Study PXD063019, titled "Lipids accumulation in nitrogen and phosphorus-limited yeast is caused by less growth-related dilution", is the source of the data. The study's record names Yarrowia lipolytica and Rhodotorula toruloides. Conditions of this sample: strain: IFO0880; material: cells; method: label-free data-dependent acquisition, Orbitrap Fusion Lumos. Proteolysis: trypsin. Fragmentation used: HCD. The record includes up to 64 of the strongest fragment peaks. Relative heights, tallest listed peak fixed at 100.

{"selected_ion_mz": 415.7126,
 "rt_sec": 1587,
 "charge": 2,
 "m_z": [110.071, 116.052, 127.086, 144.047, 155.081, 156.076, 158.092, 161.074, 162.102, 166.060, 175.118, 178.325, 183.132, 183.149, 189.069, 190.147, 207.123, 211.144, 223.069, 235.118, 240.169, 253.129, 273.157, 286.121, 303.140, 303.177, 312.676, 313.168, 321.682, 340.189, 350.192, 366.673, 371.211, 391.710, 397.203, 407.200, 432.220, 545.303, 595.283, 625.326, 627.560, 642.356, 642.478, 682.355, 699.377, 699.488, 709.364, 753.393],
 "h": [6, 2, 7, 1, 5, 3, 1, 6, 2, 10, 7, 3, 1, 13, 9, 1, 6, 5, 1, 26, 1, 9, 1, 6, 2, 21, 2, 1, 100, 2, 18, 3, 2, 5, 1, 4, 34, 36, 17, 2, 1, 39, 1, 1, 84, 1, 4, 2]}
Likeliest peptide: MGPLEQR (very strong)
Chemical formula: C34H59N11O11S; Monoisotopic mass: 829.4116 Da; Backbone bonds with an ion: 6 of 6; Measured neutral mass: 829.411 Da
Labelled peaks:
127.086,int. GP-CO
155.081,int. GP
158.092,y1-NH3
161.074,a2
175.118,y1
183.149,int. PL-CO
189.069,b2
211.144,int. PL
273.157,y4++
286.121,b3
303.177,y2
312.676,y5-H2O++
313.168,y5-NH3++
321.682,y5++
350.192,y6++
407.200,p-NH3++
432.220,y3
545.303,y4
625.326,y5-NH3
642.356,y5
682.355,y6-NH3
699.377,y6